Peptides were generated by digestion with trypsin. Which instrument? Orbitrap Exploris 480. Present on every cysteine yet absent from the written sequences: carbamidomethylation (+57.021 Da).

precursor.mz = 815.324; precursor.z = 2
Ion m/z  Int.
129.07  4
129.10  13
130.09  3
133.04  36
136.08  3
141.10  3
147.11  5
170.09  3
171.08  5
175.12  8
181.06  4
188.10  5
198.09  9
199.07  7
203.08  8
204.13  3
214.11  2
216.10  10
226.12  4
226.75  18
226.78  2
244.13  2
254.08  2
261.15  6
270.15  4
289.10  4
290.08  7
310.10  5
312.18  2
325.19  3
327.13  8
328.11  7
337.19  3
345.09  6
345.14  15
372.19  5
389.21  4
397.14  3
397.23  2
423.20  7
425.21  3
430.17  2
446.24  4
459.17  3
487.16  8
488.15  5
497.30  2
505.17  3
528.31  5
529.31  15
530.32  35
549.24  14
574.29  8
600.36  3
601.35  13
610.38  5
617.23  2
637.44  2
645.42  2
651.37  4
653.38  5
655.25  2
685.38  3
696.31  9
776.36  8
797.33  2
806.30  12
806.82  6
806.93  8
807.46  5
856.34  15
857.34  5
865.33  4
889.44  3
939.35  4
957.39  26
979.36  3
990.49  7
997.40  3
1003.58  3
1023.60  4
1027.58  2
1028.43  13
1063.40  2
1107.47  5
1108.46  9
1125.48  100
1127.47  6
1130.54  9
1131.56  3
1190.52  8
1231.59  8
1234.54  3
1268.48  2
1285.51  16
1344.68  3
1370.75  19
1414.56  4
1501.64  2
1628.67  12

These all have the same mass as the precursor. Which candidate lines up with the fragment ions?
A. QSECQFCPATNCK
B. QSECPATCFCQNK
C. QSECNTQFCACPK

B, which is QSECPATCFCQNK. Per candidate, the matched b and y ions number 7 for A, 14 for B and 7 for C.

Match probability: 99%
Fragment annotation:
y1 +K: 147.11
y2 +N: 261.15
y3 +Q: 389.21
y4 +C: 549.24
y5 +F: 696.31
y6 +C: 856.34
y7 +T: 957.39
y8 +A: 1028.43
y9 +P: 1125.48
y10 +C: 1285.51
y11 +E: 1414.56
b2 +QS: 216.10
b3 +E: 345.14
b4 +C: 505.17
y1-H2O: 129.10
y1-NH3: 130.09
y2-NH3: 244.13
y3-NH3: 372.19
y9-H2O: 1107.47
y9-NH3: 1108.46
y10-NH3: 1268.48
b2-H2O: 198.09
b2-NH3: 199.07
b3-H2O: 327.13
b3-NH3: 328.11
b4-H2O: 487.16
b4-NH3: 488.15
b6-H2O: 655.25
b9-H2O: 1063.40
a2: 188.10
parent-NH3 2+: 806.82
internal PAT: 270.15
internal CQ: 289.10
internal EC: 290.08
internal CPAT: 430.17
imm. C(cam): 133.04